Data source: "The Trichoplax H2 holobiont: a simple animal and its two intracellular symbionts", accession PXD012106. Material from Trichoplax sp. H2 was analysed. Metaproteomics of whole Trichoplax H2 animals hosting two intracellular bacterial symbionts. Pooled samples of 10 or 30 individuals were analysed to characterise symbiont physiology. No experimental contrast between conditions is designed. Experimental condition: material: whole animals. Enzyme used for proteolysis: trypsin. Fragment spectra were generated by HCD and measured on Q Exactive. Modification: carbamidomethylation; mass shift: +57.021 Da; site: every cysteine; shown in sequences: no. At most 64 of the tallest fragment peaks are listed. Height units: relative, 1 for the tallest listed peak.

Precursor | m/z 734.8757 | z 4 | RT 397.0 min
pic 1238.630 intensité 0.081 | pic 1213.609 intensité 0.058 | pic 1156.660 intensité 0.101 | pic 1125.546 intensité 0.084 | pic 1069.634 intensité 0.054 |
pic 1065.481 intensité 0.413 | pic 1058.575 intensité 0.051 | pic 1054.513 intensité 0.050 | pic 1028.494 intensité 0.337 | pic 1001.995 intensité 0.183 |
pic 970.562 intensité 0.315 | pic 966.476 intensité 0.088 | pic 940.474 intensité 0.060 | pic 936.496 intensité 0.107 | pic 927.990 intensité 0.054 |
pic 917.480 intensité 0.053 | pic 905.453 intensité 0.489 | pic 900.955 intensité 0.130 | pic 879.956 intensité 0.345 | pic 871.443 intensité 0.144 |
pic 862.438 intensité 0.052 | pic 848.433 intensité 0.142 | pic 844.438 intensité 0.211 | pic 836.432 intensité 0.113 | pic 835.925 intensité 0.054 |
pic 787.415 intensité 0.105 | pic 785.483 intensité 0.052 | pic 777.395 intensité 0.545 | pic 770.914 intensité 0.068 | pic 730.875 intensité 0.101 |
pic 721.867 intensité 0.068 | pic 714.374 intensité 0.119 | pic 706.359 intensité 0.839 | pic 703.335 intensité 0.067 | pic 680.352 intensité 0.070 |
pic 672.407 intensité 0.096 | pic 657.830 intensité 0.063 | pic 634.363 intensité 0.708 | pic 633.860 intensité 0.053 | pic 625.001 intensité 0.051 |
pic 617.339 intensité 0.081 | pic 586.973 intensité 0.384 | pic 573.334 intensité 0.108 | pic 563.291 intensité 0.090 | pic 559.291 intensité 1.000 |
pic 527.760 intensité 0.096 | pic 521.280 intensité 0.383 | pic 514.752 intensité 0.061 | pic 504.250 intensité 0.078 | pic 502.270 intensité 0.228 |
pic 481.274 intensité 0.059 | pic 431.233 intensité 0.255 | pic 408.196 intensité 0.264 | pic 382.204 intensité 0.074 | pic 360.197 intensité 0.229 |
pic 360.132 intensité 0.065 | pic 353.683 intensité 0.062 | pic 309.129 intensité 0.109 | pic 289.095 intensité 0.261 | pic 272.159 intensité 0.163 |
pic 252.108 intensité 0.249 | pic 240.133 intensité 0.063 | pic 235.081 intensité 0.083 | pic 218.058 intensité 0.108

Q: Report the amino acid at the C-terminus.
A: Arginine, i.e. R.

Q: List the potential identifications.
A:
* NHGVILPDANKEATLNALCGAAFGAAGQR (very strong)

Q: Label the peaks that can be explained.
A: 360.197 y3 | 431.233 y4 | 502.270 y5 | 559.291 y6 | 706.359 y7 | 353.683 y7^2+ | 777.395 y8 | 848.433 y9 | 905.453 y10 | 1065.481 y11 | 252.108 b2 | 309.129 b3 | 408.196 b4 | 521.280 b5 | 634.363 b6 | 917.480 b9 | 680.352 b13^2+ | 730.875 b14^2+ | 787.415 b15^2+ | 844.438 b16^2+ | 563.291 b16^3+ | 879.956 b17^2+ | 586.973 b17^3+ | 936.496 b18^2+ | 1001.995 y20-17^2+ | 235.081 b2-17 | 504.250 b5-17 | 617.339 b6-17 | 721.867 b14-18^2+ | 835.925 b16-17^2+ | 871.443 b17-17^2+ | 927.990 b18-17^2+ | 218.058 CG internal | 289.095 CGA internal | 360.132 CGAA internal
Another precursor seems to contribute: SLAMEMILTGKPIDAQEAER, charge 3, m/z 735.04; its peaks: 272.159 b3 | 703.335 y6 | 1028.494 y9 | 1213.609 y11